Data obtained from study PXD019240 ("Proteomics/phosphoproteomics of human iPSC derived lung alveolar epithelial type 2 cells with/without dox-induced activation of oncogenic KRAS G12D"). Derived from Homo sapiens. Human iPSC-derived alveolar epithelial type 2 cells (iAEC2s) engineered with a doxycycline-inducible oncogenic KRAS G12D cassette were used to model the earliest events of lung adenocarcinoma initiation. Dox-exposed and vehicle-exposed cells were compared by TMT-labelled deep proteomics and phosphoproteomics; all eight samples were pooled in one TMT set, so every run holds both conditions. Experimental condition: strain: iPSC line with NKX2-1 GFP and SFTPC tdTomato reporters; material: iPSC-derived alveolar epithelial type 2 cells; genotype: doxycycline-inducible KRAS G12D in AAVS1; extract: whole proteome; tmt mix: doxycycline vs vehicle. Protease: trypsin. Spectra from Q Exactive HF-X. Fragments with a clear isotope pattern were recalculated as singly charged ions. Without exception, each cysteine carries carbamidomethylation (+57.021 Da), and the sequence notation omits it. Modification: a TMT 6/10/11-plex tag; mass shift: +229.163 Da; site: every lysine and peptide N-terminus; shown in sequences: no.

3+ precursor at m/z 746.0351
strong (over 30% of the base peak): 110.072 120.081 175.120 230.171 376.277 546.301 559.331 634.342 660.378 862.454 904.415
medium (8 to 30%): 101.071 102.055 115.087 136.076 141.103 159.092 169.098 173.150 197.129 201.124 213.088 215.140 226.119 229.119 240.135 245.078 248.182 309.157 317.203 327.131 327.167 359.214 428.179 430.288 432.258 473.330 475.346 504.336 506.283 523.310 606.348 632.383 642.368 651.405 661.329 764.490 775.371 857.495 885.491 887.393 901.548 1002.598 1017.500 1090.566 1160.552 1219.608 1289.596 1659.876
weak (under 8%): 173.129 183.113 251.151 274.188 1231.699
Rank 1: EFQLDLDEIENDNGTVR
Chance of being right: 0.99
Next best: none
Mods: only the fixed ones; Chemical formula: C92[13C]4H151N24[15N]O36; Bonds covered: 13 of 16; From protein: Cytoskeleton-associated protein 5 (CKAP5, Q14008); Position in protein: 1483-1499; Protein's organism: Homo sapiens
Ion assignments: 101.071 [Q immonium]; 102.055 [E immonium]; 120.081 [F immonium]; 175.120 [y1]; 230.171 [whole tag]; 274.188 [y2]; 359.214 [b1]; 432.258 [y4]; 506.283 [b2]; 546.301 [y5]; 606.348 [a3]; 634.342 [b3]; 661.329 [y6]; 775.371 [y7]; 862.454 [b5]; 887.393 [y8-17]; 904.415 [y8]; 1017.500 [y9]; 1090.566 [b7]; 1219.608 [b8]